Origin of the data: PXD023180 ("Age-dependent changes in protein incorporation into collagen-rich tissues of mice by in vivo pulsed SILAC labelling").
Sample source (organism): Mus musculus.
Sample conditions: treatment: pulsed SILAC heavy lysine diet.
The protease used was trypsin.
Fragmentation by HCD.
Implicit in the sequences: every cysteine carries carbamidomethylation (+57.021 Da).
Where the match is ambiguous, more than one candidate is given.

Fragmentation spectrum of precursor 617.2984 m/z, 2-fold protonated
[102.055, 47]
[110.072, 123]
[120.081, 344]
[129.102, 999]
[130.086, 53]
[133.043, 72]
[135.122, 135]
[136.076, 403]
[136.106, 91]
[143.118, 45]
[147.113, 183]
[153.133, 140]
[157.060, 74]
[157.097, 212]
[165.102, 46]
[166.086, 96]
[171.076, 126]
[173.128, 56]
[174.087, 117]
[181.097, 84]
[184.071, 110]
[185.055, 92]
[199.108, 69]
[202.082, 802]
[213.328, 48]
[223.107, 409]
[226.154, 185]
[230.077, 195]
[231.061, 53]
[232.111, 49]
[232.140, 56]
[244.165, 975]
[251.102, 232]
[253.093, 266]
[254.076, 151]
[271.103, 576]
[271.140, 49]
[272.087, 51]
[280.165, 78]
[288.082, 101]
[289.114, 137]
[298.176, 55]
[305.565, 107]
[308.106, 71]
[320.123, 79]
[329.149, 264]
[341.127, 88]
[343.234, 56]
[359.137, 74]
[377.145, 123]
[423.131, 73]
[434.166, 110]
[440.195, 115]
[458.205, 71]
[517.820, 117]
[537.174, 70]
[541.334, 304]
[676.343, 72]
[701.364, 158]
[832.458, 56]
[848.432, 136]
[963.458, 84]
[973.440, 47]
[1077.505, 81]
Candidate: GVNDFCPTVPK
Match probability: 0.99
Modifications: only the fixed ones | Mass error: -3.0 ppm | Explained intensity: 43% | Cleavages seen: 8 of 10 | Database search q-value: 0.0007 | Protein: Asporin (Aspn, Q99MQ4) | Position in protein: 321-331 | Protein's organism: Mus musculus | Measured neutral mass: 1232.582 Da | Peptide ends: one end was not made by the enzyme | Order taken from the database: G1-V2, P7-T8
Peaks accounted for:
a2	129.10
y2	244.17
imm F	120.08
y5	541.33
b2	157.10
y2-H2O	226.15
y1	147.11
y6	701.36
y7	848.43
int NDF	377.15
int CPT-H2O	341.13
y8	963.46
y9	1077.51
int PTV-H2O	280.17
int CPT	359.14
int DFC	423.13
imm C(cam)	133.04
int CPTV	458.21
int NDFC	537.17
y3	343.23
int PTV	298.18
y1-NH3	130.09
b3	271.14